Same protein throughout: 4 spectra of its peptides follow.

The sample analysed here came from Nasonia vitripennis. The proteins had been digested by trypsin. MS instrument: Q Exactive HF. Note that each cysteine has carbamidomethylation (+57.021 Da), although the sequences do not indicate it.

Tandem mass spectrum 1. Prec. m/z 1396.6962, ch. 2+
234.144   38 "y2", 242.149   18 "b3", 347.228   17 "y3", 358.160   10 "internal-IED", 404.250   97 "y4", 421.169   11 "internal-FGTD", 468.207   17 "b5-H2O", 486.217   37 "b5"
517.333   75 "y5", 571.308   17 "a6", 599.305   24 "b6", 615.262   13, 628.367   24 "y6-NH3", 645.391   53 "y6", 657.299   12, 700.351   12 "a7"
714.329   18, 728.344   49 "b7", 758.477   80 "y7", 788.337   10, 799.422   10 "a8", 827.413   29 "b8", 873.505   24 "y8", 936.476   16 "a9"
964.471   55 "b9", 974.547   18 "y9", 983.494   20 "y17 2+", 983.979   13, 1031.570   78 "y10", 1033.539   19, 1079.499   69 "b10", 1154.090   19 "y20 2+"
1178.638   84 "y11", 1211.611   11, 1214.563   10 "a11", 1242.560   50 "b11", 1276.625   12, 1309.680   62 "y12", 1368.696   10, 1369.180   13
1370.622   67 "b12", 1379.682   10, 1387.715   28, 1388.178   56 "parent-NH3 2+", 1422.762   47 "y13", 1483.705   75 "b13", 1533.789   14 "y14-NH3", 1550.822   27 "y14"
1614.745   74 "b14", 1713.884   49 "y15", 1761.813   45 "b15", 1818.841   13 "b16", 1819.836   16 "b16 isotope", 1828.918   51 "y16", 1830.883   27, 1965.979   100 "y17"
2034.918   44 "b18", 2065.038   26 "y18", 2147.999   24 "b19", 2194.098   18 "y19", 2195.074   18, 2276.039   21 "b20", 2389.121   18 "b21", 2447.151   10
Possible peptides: {"AGIEDIEVHDYQLMFGTDIQLGLSK": "firm"}

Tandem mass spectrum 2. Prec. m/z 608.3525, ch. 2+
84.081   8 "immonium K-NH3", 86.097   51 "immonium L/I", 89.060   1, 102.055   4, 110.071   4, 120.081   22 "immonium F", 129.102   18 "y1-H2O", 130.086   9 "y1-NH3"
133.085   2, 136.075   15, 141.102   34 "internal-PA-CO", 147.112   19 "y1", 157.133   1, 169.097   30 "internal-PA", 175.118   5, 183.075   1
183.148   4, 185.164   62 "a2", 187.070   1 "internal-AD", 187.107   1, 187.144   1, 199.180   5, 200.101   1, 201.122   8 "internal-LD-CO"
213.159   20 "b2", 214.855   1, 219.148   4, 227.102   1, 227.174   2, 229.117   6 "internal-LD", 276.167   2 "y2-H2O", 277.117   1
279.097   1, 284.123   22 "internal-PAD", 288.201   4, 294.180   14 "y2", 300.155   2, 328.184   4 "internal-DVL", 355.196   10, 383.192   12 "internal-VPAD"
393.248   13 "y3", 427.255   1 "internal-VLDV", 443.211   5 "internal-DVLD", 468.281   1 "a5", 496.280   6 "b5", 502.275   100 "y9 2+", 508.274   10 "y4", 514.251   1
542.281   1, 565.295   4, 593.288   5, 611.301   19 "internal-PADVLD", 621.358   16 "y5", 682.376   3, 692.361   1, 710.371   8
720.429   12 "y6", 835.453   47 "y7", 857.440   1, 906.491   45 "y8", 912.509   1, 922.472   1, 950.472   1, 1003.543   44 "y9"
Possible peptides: {"LVPADVLDVFK": "firm"}

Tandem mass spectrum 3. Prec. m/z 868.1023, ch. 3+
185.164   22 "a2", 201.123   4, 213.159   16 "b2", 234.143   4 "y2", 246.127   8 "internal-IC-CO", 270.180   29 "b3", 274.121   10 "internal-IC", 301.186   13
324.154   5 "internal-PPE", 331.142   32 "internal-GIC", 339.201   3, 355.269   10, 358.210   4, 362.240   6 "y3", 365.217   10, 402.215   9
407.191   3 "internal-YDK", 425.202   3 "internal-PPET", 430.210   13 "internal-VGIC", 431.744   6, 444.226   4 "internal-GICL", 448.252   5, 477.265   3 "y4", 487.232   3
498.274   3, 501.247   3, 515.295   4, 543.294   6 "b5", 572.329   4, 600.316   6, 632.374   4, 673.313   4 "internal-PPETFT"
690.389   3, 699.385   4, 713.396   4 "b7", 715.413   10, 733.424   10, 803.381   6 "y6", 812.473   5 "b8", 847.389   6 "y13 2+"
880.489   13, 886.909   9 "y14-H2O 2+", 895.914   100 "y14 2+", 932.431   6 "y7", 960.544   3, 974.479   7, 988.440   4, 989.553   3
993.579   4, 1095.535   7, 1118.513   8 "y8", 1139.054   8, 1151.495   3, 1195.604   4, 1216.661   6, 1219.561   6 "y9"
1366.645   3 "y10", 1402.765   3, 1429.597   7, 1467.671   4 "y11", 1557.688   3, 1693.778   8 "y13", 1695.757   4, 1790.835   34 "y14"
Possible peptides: {"IVGICLGVPPETFTWEYYDKSK": "firm"}

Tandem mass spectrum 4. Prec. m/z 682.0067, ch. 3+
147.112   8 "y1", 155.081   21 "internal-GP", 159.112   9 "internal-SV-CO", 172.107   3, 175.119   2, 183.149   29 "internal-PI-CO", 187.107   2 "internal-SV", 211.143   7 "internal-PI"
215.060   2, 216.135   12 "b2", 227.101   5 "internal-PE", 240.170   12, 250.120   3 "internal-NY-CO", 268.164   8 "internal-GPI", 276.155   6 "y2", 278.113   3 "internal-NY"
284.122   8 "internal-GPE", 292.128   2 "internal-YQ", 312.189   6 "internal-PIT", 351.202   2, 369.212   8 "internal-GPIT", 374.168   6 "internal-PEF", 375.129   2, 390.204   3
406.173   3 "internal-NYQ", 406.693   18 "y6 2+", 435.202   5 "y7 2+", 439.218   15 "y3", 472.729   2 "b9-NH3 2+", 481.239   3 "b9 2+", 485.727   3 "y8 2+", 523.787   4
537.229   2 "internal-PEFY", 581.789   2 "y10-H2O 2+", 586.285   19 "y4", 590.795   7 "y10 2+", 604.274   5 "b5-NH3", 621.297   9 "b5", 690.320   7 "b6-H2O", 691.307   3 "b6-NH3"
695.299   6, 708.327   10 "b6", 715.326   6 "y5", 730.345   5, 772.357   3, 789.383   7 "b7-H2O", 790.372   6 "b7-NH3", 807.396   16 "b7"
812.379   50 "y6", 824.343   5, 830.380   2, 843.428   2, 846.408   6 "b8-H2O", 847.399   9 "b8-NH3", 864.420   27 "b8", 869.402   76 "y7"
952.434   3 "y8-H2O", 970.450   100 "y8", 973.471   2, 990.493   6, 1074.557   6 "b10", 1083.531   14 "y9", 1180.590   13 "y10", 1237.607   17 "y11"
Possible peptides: {"SKNYQSVGPITGPEFYEK": "firm"}
Probable second peptide in the scan: DCVFITNPDQR (2+, m/z 682.82): y1 = 175.119, b3 = 375.129, y6 = 730.345, y7 = 843.428, y8 = 990.493

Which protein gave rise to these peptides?
Bleomycin hydrolase (100117484, A0A7M7H9Q7).

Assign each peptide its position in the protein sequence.
IVGICLGVPPETFTWEYYDKSK (222-243), SKNYQSVGPITGPEFYEK (242-259), AGIEDIEVHDYQLMFGTDIQLGLSK (339-363), LVPADVLDVFK (430-440).

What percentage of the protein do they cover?
Covered residues: 74/457 (16%).